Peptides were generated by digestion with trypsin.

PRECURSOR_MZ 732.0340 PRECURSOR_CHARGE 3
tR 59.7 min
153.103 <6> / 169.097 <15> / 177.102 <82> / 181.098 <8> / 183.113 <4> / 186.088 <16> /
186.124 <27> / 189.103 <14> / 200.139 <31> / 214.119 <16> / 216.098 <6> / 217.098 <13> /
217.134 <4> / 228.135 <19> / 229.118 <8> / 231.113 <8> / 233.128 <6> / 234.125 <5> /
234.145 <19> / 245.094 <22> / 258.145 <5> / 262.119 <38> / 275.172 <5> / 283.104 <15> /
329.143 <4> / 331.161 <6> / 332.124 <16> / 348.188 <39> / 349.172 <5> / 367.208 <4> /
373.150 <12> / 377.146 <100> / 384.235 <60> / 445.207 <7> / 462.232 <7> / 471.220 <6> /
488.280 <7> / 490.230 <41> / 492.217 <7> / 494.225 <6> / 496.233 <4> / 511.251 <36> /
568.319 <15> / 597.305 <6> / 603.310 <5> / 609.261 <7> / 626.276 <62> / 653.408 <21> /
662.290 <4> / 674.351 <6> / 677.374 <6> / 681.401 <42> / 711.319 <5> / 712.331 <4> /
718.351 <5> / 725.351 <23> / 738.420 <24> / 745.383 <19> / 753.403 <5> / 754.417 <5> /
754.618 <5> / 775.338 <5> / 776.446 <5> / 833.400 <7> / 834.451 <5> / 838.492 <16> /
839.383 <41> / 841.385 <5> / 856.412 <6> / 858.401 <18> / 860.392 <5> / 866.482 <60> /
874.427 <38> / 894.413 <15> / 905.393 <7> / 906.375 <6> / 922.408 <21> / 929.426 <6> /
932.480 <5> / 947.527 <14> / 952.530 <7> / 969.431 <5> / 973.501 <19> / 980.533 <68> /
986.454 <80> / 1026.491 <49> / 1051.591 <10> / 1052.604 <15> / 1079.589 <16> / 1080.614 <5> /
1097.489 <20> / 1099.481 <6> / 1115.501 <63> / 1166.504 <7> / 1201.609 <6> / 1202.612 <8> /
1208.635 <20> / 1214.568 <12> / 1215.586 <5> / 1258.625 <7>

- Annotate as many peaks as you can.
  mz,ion
234.145,y2 +SK
348.188,y3 +N
511.251,y4 +Y
626.276,y5 +D
725.351,y6 +V
839.383,y7 +N
986.454,y8 +F
1115.501,y9 +E
1214.568,y10 +V
228.135,b2 +NL
384.235,b3 +R
568.319,b5 +PS
681.401,b6 +I
738.420,b7 +G
866.482,b8 +Q
980.533,b9 +N
1079.589,b10 +V
1208.635,b11 +E
331.161,y3-NH3
494.225,y4-NH3
609.261,y5-NH3
969.431,y8-NH3
1097.489,y9-H2O
367.208,b3-NH3
200.139,a2
653.408,a6
838.492,a8
952.530,a9
186.088,internal-GQ
186.124,internal-NV-CO
214.119,internal-NV
229.118,internal-VE
234.125,internal-FN-CO
258.145,internal-SIG
262.119,internal-FN
329.143,internal-NVD
471.220,internal-QNVE
490.230,internal-NVEF

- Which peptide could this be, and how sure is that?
  1) NLRPSIGQNVEFNVDYNSK: very high, 99%